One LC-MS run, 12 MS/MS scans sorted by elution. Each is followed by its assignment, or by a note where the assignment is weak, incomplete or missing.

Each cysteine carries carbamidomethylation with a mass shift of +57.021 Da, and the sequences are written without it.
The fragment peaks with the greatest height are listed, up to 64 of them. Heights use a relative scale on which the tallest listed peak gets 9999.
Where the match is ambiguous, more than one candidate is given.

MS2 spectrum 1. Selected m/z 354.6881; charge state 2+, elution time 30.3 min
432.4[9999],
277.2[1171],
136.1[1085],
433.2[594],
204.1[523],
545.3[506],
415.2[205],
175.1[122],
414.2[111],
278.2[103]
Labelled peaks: 204.1 y2 +GK, 432.4 y6, 545.3 y7 +I, 277.2 b2 +YI, 415.2 y6-NH3
Plausible peptides: {"YIGGGGGK": "fairly high, 90%"}
Bond coverage: 3 of 7
Source protein: Biotin-requiring enzyme (LMANV2_590009, A0AAQ1P129)

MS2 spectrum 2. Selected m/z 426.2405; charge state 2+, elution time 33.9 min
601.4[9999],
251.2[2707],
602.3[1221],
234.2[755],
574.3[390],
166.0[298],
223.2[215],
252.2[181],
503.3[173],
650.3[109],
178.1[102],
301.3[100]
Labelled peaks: 601.4 y5, 251.2 b2 +HI, 234.2 b2-NH3, 574.3 b5-H2O, 223.2 a2, 602.3 y5 M+1
Plausible peptides: {"HIPEDLK": "medium, 75%"}

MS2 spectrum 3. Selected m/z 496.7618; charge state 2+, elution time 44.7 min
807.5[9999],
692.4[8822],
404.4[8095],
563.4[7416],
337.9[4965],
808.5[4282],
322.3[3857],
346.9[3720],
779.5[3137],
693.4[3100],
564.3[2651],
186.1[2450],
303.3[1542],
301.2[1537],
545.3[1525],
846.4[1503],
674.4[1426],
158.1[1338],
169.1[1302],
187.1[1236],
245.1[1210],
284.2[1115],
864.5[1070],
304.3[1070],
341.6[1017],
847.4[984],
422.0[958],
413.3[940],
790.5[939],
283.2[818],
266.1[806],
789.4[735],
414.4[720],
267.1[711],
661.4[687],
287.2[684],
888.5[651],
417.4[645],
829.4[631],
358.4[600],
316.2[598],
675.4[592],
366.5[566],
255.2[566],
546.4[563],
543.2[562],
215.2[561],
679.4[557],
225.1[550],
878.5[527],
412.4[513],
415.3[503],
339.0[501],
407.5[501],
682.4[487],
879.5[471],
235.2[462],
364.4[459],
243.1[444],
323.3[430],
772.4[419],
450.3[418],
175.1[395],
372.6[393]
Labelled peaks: 303.3 y2 +RK, 450.3 y3 +F, 563.4 y4 +L, 692.4 y5 +E, 346.9 y5++, 807.5 y6 +D, 404.4 y6++, 878.5 y7 +A, 186.1 b2 +NA, 301.2 b3 +D, 543.2 b5 +EL, 846.4 b7 +FR, 545.3 y4-H2O, 674.4 y5-H2O, 789.4 y6-H2O, 790.5 y6-NH3, 169.1 b2-NH3, 283.2 b3-H2O, 284.2 b3-NH3, 829.4 b7-NH3, 158.1 a2, 564.3 y4 M+1, 693.4 y5 M+1, 808.5 y6 M+1, 847.4 b7 M+1
Plausible peptides: {"NADELFRK": "high, 99%"}
Bond coverage: 7 of 7

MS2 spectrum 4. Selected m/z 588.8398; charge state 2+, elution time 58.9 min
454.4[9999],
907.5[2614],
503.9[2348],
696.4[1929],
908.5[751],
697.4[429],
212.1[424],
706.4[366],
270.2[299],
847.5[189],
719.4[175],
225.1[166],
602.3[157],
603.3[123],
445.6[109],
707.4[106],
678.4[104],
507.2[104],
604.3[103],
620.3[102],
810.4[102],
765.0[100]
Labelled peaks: 696.4 y7, 907.5 y9 +PN, 454.4 y9++, 503.9 y10++ +V, 270.2 b3 +AVV, 706.4 b8, 697.4 y7 M+1, 707.4 b8 M+1, 908.5 y9 M+1
Plausible peptides: {"AVVPNPGAPVQK": "fairly high, 90%"}
Bond coverage: 4 of 11
Source protein: Protein-glutamate methylesterase/protein-glutamine glutaminase (cheB, P62635)

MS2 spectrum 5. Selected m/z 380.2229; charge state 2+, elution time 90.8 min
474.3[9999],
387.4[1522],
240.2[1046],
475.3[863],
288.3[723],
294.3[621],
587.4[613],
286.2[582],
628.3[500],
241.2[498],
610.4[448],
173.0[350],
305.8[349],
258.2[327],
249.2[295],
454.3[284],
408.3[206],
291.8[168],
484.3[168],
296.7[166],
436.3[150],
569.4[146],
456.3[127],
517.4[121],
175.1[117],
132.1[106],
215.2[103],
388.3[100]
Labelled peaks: 132.1 y1 +I, 288.3 y2 +R, 387.4 y3 +V, 474.3 y4 +S, 587.4 y5 +L, 294.3 y5++, 173.0 b2 +DG, 286.2 b3 +L, 628.3 b6 +SVR, 454.3 b5-H2O, 610.4 b6-H2O, 258.2 a3, 388.3 y3 M+1, 475.3 y4 M+1
Plausible peptides: {"DGLSVRI": "high, 99%"}
Bond coverage: 5 of 6

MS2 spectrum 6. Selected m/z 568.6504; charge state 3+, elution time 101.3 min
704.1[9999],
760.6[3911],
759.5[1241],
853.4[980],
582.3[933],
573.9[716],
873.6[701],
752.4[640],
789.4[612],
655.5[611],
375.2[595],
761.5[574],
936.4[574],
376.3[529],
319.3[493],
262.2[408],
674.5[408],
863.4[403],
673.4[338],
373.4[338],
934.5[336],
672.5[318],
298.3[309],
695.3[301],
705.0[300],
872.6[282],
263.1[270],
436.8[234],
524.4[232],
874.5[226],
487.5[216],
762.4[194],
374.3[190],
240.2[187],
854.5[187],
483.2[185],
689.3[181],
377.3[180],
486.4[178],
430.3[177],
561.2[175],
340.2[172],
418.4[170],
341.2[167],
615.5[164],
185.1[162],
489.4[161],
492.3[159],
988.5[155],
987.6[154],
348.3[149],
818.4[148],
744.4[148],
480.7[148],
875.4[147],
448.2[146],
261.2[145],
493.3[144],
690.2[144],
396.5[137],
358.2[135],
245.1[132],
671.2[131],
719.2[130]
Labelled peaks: 934.5 y8, 524.4 y9++ +I, 573.9 y10++ +V, 655.5 y11++ +Y, 704.1 y12++ +P, 760.6 y13++ +I, 298.3 b3 +ALI, 672.5 b12++
Plausible peptides: {"ALIPYVIEQTSKGER": "high, 99%"}
Bond coverage: 7 of 14
Source protein: ATP-dependent Clp protease proteolytic subunit (clpP, Q6MH11)

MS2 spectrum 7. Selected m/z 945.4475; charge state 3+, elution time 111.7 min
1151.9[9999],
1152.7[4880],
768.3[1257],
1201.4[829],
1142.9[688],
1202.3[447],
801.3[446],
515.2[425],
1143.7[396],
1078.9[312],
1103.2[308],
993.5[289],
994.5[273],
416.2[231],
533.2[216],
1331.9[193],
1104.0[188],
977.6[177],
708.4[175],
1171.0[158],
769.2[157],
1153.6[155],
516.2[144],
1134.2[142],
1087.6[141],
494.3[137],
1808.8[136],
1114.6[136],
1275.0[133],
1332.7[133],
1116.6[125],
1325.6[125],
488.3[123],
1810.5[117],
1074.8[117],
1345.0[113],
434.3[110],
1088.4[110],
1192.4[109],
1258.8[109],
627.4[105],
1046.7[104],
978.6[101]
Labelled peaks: 1103.2 y21++, 1151.9 y22++ +P, 768.3 y22+++, 1201.4 y23++ +V, 533.2 b6, 801.3 b10, 416.2 b5-H2O, 515.2 b6-H2O, 516.2 b6-H2O M+1
Plausible peptides: {"TAGGFVPGGGSLHNFYSAHGPDVDAFEK": "fairly high, 90%"}
Bond coverage: 4 of 27

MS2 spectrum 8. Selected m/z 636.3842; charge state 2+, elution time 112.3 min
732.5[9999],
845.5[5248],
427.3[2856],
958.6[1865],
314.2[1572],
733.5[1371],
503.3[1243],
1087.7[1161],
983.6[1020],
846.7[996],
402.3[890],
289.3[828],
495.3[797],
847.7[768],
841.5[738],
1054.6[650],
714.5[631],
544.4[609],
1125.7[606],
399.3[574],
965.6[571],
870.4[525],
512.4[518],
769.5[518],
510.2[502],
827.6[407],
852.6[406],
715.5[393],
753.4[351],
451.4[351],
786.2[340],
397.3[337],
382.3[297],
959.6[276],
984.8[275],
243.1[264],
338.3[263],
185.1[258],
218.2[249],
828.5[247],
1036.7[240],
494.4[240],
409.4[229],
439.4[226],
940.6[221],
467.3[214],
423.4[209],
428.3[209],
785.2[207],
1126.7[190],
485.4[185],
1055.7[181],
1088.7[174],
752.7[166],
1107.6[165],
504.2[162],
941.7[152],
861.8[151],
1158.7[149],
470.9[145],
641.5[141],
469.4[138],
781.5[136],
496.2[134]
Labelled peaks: 218.2 y2 +AK, 289.3 y3 +A, 402.3 y4 +L, 503.3 y5 +T, 732.5 y7 +TQ, 845.5 y8 +I, 423.4 y8++, 958.6 y9 +L, 1087.7 y10 +E, 544.4 y10++, 185.1 b2 +LA, 314.2 b3 +E, 427.3 b4 +L, 641.5 b6 +IT, 769.5 b7 +Q, 870.4 b8 +T, 983.6 b9 +L, 1054.6 b10 +A, 1125.7 b11 +A, 714.5 y7-H2O, 827.6 y8-H2O, 940.6 y9-H2O, 409.4 b4-H2O, 852.6 b8-H2O, 965.6 b9-H2O, 1036.7 b10-H2O, 399.3 a4, 512.4 a5, 428.3 b4 M+1, 504.2 y5 M+1, 733.5 y7 M+1, 846.7 y8 M+1, 959.6 y9 M+1, 984.8 b9 M+1, 1055.7 b10 M+1, 1088.7 y10 M+1, 1126.7 b11 M+1
Plausible peptides: {"LAELITQTLAAK": "high, 99%"}
Bond coverage: 10 of 11
Source protein: Uncharacterized protein (B9G79_01610, A0A1Z3N4E7)

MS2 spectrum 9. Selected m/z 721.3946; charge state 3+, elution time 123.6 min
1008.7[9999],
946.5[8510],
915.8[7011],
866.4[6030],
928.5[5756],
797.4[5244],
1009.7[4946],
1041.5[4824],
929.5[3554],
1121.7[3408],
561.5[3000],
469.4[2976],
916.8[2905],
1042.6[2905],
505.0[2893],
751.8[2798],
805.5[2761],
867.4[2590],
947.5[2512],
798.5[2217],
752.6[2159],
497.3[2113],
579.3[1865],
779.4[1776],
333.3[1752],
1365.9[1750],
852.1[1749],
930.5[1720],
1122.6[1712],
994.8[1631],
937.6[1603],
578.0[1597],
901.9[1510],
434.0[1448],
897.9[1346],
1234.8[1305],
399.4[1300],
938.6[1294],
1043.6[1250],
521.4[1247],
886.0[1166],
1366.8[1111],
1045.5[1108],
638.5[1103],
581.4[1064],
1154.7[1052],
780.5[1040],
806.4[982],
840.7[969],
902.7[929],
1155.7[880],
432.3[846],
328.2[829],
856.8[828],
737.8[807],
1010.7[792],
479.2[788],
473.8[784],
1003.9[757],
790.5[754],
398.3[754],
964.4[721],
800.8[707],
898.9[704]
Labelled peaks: 333.3 y2 +WK, 432.3 y3 +V, 797.4 y6 +HPM, 399.4 y6++, 928.5 y7 +M, 1041.5 y8 +L, 521.4 y8++, 1154.7 y9 +I, 897.9 y16++, 1003.9 y18++ +PD, 581.4 b5, 638.5 b6 +G, 434.0 b8++ +LD, 937.6 b9 +A, 469.4 b9++, 505.0 b10++ +A, 1121.7 b11 +I, 561.5 b11++, 1234.8 b12 +L, 1365.9 b13 +M, 800.8 b15++ +HP, 915.8 b17++ +MV, 578.0 y9++ or b16+++, 866.4 b16++ or b8, 1008.7 b18++ or b10, 798.5 y6 M+1, 929.5 y7 M+1, 1042.6 y8 M+1, 1122.6 b11 M+1, 1155.7 y9 M+1, 1366.8 b13 M+1
Plausible peptides: {"RPDIVGLDAAILMHPMVWK": "high, 99%"}
Bond coverage: 13 of 18
Source protein: Glycine--tRNA ligase (glyQS, Q6MNT9)

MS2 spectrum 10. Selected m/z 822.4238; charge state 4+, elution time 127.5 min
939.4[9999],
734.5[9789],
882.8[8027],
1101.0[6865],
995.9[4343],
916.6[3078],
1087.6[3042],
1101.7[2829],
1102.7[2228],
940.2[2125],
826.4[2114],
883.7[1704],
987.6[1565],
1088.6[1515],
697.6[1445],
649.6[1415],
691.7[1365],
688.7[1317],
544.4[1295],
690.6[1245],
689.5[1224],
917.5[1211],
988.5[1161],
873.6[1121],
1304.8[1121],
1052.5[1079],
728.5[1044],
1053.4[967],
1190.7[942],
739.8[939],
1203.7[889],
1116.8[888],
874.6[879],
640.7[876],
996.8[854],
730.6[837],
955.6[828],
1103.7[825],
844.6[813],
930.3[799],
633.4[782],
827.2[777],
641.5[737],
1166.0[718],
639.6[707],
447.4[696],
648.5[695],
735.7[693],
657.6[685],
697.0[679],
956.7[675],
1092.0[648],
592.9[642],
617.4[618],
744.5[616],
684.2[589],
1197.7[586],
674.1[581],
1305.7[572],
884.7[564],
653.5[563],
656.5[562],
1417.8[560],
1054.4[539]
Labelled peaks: 939.4 y8, 648.5 y11++ +LRS, 826.4 y14++ +PEE, 882.8 y15++ +I, 995.9 y17++ +LL, 1052.5 y18++ +L, 1101.0 y19++ +P, 734.5 y19+++, 1087.6 b9, 544.4 b9++, 592.9 b10++ +P, 649.6 b11++ +L, 873.6 y15-H2O++, 987.6 b17-H2O++, 940.2 y8 M+1, 1088.6 b9 M+1
Plausible peptides: {"VFHSPM[+15.9949]NEEPLLLIPEELRSTVYDSINK": "fairly high, 90%"}
Bond coverage: 7 of 27
Source protein: Serine protein kinase (B9G79_17180, A0A1Z3NCL3)

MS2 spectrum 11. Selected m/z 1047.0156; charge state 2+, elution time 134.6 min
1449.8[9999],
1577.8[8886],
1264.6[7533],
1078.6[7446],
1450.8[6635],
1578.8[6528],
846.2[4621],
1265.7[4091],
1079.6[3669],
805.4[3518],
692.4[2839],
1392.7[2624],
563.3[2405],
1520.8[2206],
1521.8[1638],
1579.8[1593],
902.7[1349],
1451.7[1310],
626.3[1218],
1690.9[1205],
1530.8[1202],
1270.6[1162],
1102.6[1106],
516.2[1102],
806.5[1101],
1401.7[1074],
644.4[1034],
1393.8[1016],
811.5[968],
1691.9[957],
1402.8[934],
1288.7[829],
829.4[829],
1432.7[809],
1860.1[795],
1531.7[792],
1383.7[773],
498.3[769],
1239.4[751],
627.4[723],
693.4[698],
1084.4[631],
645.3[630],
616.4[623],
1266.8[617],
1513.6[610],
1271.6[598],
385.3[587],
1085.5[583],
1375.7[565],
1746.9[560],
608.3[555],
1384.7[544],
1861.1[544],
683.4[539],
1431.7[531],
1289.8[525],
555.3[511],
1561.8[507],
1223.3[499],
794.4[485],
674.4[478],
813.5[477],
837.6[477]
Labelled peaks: 563.3 y5, 692.4 y6 +E, 805.4 y7 +L, 1078.6 y9 +SW, 1264.6 y10 +W, 1392.7 y11 +Q, 1449.8 y12 +G, 1520.8 y13 +A, 1577.8 y14 +G, 1690.9 y15 +L, 846.2 y15++, 902.7 y16++ +L, 516.2 b5, 644.4 b7 +GA, 829.4 b9 +GQ, 1102.6 b11 +WS, 1288.7 b12 +W, 1401.7 b13 +L, 1530.8 b14 +E, 1746.9 b16 +SE, 674.4 y6-H2O, 1375.7 y11-NH3, 1431.7 y12-H2O, 1432.7 y12-NH3, 385.3 b4-H2O, 498.3 b5-H2O, 555.3 b6-H2O, 626.3 b7-H2O, 683.4 b8-H2O, 811.5 b9-H2O, 1084.4 b11-H2O, 1270.6 b12-H2O, 1383.7 b13-H2O, 1513.6 b14-NH3, 616.4 a7, 693.4 y6 M+1, 806.5 y7 M+1, 1079.6 y9 M+1, 1265.7 y10 M+1, 1289.8 b12 M+1, 1393.8 y11 M+1, 1402.8 b13 M+1, 1450.8 y12 M+1, 1521.8 y13 M+1, 1531.7 b14 M+1, 1578.8 y14 M+1, 1691.9 y15 M+1
Plausible peptides: {"SDSLLGAGQWSWLESELSK": "high, 99%"}
Bond coverage: 13 of 18
Source protein: PhoD-like phosphatase metallophosphatase domain-containing protein (Bd2384, Q6MKK4)

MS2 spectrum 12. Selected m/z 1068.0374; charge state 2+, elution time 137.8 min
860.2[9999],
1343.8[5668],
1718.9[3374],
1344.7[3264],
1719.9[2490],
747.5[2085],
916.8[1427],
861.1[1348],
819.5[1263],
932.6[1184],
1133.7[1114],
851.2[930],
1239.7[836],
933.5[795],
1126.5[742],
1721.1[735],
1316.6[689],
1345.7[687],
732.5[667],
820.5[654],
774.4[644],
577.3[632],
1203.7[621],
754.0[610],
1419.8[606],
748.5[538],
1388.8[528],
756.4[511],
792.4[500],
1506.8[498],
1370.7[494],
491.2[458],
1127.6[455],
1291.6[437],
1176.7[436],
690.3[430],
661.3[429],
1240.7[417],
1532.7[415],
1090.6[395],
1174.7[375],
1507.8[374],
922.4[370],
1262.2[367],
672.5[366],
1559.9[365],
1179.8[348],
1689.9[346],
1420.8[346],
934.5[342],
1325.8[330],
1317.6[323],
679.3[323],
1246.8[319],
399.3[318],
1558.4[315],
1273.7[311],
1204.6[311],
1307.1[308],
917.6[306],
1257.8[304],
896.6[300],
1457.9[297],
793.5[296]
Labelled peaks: 577.3 y5, 690.3 y6 +L, 747.5 y7 +G, 1133.7 y11, 1246.8 y12 +L, 1343.8 y13 +P, 1506.8 y14 +Y, 754.0 y14++, 1718.9 y16 +PD, 916.8 y17++ +L, 792.4 b7, 1174.7 b11, 1388.8 b13 +TL, 1689.9 b16 +GLM, 1325.8 y13-H2O, 851.2 y16-H2O++, 399.3 b4-H2O, 774.4 b7-H2O, 1257.8 b12-H2O, 1370.7 b13-H2O, 860.2 y16++ or y8, 748.5 y7 M+1, 793.5 b7 M+1, 1344.7 y13 M+1, 1507.8 y14 M+1, 1719.9 y16 M+1
Plausible peptides: {"DSTLPDYPLATTLGLMAEAR": "high, 99%"}
Bond coverage: 11 of 19
Source protein: Glycoprotein endopeptidase (Bd3788, Q6MGY1)

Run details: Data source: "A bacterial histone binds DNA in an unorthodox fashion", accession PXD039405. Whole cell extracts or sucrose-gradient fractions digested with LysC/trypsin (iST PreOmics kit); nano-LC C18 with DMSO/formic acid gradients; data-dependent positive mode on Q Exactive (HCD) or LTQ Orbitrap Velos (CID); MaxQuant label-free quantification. Experimental condition: organism: Bdellovibrio bacteriovorus; material: cells; extract: sucrose gradient top fraction (soluble cytosolic proteins); method: LTQ Orbitrap Velos, CID, 120 min stepped gradient. enzyme=trypsin. Fragmented using CID. Expect fragment mass errors of up to 0.5 m/z.